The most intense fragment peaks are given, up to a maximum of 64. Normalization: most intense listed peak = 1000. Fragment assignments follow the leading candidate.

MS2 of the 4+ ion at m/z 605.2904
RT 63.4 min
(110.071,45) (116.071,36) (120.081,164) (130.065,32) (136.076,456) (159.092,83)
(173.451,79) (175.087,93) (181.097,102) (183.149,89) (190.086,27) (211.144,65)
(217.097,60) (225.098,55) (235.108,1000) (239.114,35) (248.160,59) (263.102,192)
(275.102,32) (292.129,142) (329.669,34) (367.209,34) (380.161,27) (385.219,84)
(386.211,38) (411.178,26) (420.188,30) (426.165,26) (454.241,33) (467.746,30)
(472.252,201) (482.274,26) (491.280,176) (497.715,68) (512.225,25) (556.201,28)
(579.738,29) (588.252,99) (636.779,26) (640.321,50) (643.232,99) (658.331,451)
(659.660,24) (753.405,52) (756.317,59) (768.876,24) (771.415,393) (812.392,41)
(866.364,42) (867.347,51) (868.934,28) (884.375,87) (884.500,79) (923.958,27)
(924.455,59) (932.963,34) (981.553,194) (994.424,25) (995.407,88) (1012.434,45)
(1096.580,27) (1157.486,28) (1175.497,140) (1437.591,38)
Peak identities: y(2) +TK at 248.160, y(3) +H at 385.219, y(4) +S at 472.252, y(5) +W at 658.331, y(5)++ at 329.669, y(6) +L at 771.415, y(6)++ at 386.211, y(7) +L at 884.500, y(8) +P at 981.553, y(8)++ at 491.280, y(9) +D at 1096.580, y(13)++ at 768.876, y(14)++ +S at 812.392, y(15)++ +I at 868.934, y(16)++ +Q at 932.963, b(2) +DF at 263.102, b(3) +Y at 426.165, b(12) at 1437.591, y(2)-NH3++ at 116.071, y(3)-H2O at 367.209, y(4)-H2O at 454.241, y(5)-H2O at 640.321, y(6)-H2O at 753.405, y(8)-H2O++ at 482.274, y(16)-H2O++ at 923.958, y(16)-NH3++ at 924.455, a(2) at 235.108, internal PL-CO at 183.149, internal PL at 211.144, internal SH at 225.098, internal HT at 239.114, internal YQ at 292.129, internal WSH at 411.178, internal YQQ at 420.188, internal WSHT at 512.225, imm H at 110.071, imm F at 120.081, imm Y at 136.076, imm W at 159.092
Ranking:
* DFYQQISHDSTDPLLWSHTK: 99%
PTMs: none
Chemical formula: C109H156N28O35
Calculated monoisotopic mass: 2417.1288 Da
Precursor error: +1.5 ppm
Intensity explained: 77%
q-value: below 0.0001
Protein match: Chaperone protein HtpG (htpG, A0AA86AMI3)
Protein positions: 249-268
Protein's organism: Sulfurospirillum multivorans
Precursor neutral mass: 2417.132 Da
Residues the ladder does not order: D1-F2, H8-T11, T19-K20

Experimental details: The study's record names Sulfurospirillum multivorans and Sulfurospirillum cavolei NBRC 109482. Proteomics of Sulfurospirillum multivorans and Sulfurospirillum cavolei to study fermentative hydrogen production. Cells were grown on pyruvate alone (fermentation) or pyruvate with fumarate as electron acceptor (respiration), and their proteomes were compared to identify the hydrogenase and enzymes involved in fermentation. The proteins underwent trypsin digestion. The fragmentation method was HCD, and the measurements were made on Orbitrap Fusion.